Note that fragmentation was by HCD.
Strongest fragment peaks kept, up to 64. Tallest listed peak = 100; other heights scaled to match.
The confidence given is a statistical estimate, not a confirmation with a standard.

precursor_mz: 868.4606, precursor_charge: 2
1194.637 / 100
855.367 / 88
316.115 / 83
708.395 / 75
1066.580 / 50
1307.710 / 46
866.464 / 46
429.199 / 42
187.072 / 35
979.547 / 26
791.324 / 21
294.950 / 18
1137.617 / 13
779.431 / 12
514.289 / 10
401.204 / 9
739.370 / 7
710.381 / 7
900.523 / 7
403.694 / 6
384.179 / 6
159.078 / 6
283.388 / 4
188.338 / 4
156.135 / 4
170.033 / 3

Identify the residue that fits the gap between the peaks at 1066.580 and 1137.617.
With a residue mass of 71.037, alanine (A) matches the gap of 71.037.

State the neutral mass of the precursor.
Applying (m/z − 1.00728) × 2 yields 1734.907 Da.

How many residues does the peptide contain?
Peptide length = 17 residues.

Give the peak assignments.
y6+ = 708.395, y7+ = 779.431, y8+ = 866.464, y9+ = 979.547, y10+ = 1066.580, y11+ = 1137.617, y12+ = 1194.637, b2+ = 187.072, b3+ = 316.115, b4+ = 429.199, b8-H2O+ = 739.370, a2+ = 159.078, a4+ = 401.204

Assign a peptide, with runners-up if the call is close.
GEEILGASLSAPLTSYK - 99%

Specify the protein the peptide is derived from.
Leucine--tRNA ligase, cytoplasmic (LARS1, Q9P2J5), residues 354 to 370.

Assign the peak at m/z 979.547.
The peak at m/z 979.547 is the ion y9+, which here means the last 9 residues (LSAPLTSYK), charge 1+.

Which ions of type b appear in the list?
b2, b3 and b4.

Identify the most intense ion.
At m/z 1194.637: y12+, corresponding to the last 12 residues (GASLSAPLTSYK), charge 1+.